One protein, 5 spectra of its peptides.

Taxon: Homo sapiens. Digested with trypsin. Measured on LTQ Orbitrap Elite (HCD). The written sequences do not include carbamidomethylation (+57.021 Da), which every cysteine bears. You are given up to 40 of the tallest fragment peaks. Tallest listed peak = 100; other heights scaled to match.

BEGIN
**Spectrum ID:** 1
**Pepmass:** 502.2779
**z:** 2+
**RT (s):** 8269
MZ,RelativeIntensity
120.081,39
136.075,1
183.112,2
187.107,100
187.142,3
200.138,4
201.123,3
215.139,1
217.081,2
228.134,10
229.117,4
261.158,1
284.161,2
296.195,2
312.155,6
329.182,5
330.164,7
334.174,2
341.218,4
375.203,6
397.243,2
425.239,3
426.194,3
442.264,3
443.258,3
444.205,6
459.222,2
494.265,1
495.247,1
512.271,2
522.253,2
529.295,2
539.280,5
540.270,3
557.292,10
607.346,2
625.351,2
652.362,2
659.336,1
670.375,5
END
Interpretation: IDTINLFPA (confidence 99%)
Peaks accounted for: 187.107 is y2 | 334.174 is y3 | 229.117 is b2 | 330.164 is b3 | 557.292 is b5 | 670.375 is b6 | 312.155 is b3-H2O | 425.239 is b4-H2O | 539.280 is b5-H2O | 540.270 is b5-NH3 | 652.362 is b6-H2O | 201.123 is a2 | 529.295 is a5 | 187.142 is TI-CO internal | 200.138 is IN-CO internal | 215.139 is TI internal | 217.081 is DT internal | 228.134 is IN internal | 261.158 is LF internal | 329.182 is TIN internal | 341.218 is INL internal | 375.203 is NLF internal | 442.264 is TINL internal | 444.205 is DTIN internal | 120.081 is imm. F

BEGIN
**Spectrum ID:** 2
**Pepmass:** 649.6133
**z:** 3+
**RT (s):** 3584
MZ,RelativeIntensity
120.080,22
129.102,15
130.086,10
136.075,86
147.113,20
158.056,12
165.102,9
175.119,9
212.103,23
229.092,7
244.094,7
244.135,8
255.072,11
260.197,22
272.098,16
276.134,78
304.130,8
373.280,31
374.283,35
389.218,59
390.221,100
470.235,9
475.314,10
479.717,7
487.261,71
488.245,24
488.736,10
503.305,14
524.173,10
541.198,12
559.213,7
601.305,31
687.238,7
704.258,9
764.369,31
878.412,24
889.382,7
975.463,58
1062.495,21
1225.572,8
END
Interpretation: [Carbamyl]-NNEGTYYSPNYNPQSR (confidence 90%)
Peaks accounted for: 175.119 is y1 | 487.261 is y4 | 244.135 is y4(2+) | 601.305 is y5 | 764.369 is y6 | 878.412 is y7 | 975.463 is y8 | 1062.495 is y9 | 158.056 is b1 | 272.098 is b2 | 559.213 is b5 | 470.235 is y4-NH3 | 479.717 is y8-NH3(2+) | 255.072 is b2-NH3 | 541.198 is b5-H2O | 704.258 is b6-H2O | 212.103 is PN internal | 244.094 is NE internal | 136.075 is imm. Y

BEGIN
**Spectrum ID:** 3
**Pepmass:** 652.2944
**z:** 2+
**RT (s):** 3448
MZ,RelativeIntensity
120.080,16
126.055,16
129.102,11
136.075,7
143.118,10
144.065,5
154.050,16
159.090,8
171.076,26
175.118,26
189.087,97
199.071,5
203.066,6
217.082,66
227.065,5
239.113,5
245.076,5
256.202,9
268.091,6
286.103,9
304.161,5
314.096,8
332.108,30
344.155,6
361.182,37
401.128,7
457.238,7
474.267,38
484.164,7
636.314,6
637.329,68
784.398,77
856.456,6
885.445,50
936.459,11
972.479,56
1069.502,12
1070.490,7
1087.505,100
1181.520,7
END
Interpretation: SEDSTFYLGER (confidence 99%)
Peaks accounted for: 175.118 is y1 | 304.161 is y2 | 361.182 is y3 | 474.267 is y4 | 637.329 is y5 | 784.398 is y6 | 885.445 is y7 | 972.479 is y8 | 1087.505 is y9 | 217.082 is b2 | 332.108 is b3 | 344.155 is y3-NH3 | 457.238 is y4-NH3 | 1069.502 is y9-H2O | 199.071 is b2-H2O | 314.096 is b3-H2O | 401.128 is b4-H2O | 189.087 is a2 | 203.066 is DS internal | 227.065 is ED-H2O internal | 245.076 is ED internal | 120.080 is imm. F | 136.075 is imm. Y

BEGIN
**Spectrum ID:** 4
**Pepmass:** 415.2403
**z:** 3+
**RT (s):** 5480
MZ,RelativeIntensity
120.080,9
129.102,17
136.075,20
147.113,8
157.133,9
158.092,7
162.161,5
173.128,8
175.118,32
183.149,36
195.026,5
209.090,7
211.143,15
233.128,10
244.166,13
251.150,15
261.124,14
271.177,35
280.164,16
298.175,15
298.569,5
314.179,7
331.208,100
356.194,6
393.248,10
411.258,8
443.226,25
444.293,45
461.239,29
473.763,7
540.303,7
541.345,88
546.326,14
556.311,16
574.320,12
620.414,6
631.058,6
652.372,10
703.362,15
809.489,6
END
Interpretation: YPLSIEPIGVR (confidence 99%)
Peaks accounted for: 175.118 is y1 | 331.208 is y3 | 444.293 is y4 | 541.345 is y5 | 271.177 is y5(2+) | 261.124 is b2 | 461.239 is b4 | 574.320 is b5 | 703.362 is b6 | 158.092 is y1-NH3 | 314.179 is y3-NH3 | 652.372 is y6-H2O | 356.194 is b3-H2O | 443.226 is b4-H2O | 556.311 is b5-H2O | 233.128 is a2 | 546.326 is a5 | 183.149 is PL-CO internal | 211.143 is PL internal | 280.164 is PLS-H2O internal | 298.175 is PLS internal | 411.258 is PLSI internal | 540.303 is PLSIE internal | 136.075 is imm. Y

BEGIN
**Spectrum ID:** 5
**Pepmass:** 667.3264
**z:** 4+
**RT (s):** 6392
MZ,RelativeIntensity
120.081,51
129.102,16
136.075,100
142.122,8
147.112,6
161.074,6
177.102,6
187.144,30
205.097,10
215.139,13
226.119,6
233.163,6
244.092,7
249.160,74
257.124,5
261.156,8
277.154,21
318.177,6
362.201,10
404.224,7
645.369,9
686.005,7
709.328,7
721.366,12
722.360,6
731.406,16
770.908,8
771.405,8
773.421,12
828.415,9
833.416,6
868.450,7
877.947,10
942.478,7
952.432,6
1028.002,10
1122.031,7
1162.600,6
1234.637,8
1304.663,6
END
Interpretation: YLFGMGNEVDVHAAFFHGQALTNK (confidence 99%)
Peaks accounted for: 147.112 is y1 | 261.156 is y2 | 362.201 is y3 | 731.406 is y7 | 868.450 is y8 | 1162.600 is y10 | 1304.663 is y12 | 721.366 is y13(2+) | 770.908 is y14(2+) | 828.415 is y15(2+) | 877.947 is y16(2+) | 942.478 is y17(2+) | 1028.002 is y19(2+) | 1122.031 is y21(2+) | 277.154 is b2 | 129.102 is y1-H2O | 249.160 is a2 | 177.102 is FG-CO internal | 187.144 is LT-CO internal | 205.097 is FG internal | 215.139 is LT internal | 244.092 is NE internal | 257.124 is GQA internal | 120.081 is imm. F | 136.075 is imm. Y | 771.405 is y14(2+) 13C

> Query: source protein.
Ceruloplasmin (CP, P00450).

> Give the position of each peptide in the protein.
YLFGMGNEVDVHAAFFHGQALTNK (284-307), IDTINLFPA (311-319), YPLSIEPIGVR (471-481), NNEGTYYSPNYNPQSR (485-500), SEDSTFYLGER (722-732).

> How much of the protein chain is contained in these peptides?
The peptides cover 71 of the 1065 residues, i.e. 7%.